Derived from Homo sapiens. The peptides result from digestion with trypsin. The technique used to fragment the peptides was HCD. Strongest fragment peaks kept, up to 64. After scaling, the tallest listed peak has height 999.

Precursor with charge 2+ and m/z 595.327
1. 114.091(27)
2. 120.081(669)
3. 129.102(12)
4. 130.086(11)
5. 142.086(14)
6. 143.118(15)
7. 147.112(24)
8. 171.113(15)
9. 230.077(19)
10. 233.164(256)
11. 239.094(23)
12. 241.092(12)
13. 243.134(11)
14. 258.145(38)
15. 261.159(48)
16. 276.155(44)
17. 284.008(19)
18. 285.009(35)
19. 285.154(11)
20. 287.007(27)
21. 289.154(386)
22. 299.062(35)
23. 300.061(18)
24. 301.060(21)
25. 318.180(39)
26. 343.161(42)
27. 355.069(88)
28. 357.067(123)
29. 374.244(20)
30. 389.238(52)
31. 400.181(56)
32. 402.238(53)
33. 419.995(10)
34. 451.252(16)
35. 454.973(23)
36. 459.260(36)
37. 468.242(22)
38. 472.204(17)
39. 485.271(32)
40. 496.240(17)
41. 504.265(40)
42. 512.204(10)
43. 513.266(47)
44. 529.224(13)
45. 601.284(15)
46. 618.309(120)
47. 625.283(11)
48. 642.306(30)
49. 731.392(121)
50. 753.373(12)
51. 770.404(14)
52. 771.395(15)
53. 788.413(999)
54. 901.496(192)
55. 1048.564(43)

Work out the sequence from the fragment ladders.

Since the precursor at m/z 595.327 has charge 2+, its neutral mass is 1188.639 Da.

The y series is read from the C-terminus and starts from water plus a proton (19.018):
y1 147.112: +128.094 = K
y2 276.155: +129.043 = E
y3 389.238: +113.083 = L/I
y4 504.265: +115.027 = D
y5 618.309: +114.044 = N
y6 731.392: +113.083 = L/I
y7 788.413: +57.021 = G
y8 901.496: +113.083 = L/I
y9 1048.564: +147.068 = F
Taking the last y ion from MH+ leaves 141.08 = V with the terminal +42.01

b series | from N-terminus | start H+ (1.007):
b1 142.086: +141.079 = V with the terminal +42.01
b2 289.154: +147.068 = F
b3 402.238: +113.084 = L/I
b4 459.260: +57.022 = G

The assignment is (+42.01)-VFIGINDLEK, and calculation gives its mass as 1188.639 Da. These steps cannot tell L from I.

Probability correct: 0.99
Fragment matches: a1+ = 114.091, F immonium = 120.081, y1-H2O+ = 129.102, y1-NH3+ = 130.086, b1+ = 142.086, int. IG-CO = 143.118, y1+ = 147.112, int. IG = 171.113, int. ND = 230.077, int. LE = 243.134, y2-H2O+ = 258.145, a2+ = 261.159, y2+ = 276.155, int. GIN = 285.154, b2+ = 289.154, int. FIG = 318.180, int. IND = 343.161, a3+ = 374.244, y3+ = 389.238, int. GIND = 400.181, b3+ = 402.238, y8++ = 451.252, b4+ = 459.260, int. NDLE = 472.204, y4+ = 504.265, y5-NH3+ = 601.284, y5+ = 618.309, y6+ = 731.392, y7-H2O+ = 770.404, y7+ = 788.413, y8+ = 901.496, y9+ = 1048.564